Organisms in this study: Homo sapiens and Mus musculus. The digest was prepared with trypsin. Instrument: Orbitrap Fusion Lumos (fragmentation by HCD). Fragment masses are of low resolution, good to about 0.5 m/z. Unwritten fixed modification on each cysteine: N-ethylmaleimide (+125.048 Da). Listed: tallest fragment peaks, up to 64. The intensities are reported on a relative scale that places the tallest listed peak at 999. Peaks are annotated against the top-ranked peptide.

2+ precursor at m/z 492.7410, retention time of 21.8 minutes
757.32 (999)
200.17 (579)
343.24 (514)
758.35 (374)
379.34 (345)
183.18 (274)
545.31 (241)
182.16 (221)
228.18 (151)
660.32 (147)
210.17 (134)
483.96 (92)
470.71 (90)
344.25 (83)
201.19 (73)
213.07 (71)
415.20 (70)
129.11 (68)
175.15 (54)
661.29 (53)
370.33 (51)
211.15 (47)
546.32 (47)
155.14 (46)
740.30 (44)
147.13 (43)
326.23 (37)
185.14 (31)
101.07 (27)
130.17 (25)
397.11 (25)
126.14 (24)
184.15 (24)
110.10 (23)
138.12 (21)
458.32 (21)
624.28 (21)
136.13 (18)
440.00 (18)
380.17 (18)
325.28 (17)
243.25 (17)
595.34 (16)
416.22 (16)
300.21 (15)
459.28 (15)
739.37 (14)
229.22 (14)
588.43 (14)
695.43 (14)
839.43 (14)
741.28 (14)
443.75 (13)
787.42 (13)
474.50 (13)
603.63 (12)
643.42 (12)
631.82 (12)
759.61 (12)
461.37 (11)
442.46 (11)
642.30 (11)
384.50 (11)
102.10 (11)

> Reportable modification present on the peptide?
No.

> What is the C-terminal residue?
Arginine, symbol R.

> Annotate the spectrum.
175.15: y1 | 343.24: y3 | 458.32: y4 | 545.31: y5 | 660.32: y6 | 757.32: y7 | 379.34: y7++ | 228.18: b2 | 326.23: y3-NH3 | 740.30: y7-NH3 | 210.17: b2-H2O | 624.28: b6-H2O | 101.07: a1 | 200.17: a2 | 483.96: p-H2O++ | 546.32: y5 iso1 | 661.29: y6 iso1 | 741.28: y7-NH3 iso1 | 758.35: y7 iso1

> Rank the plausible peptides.
* QVPDSDPAR	firm, 99%

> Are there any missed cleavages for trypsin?
No.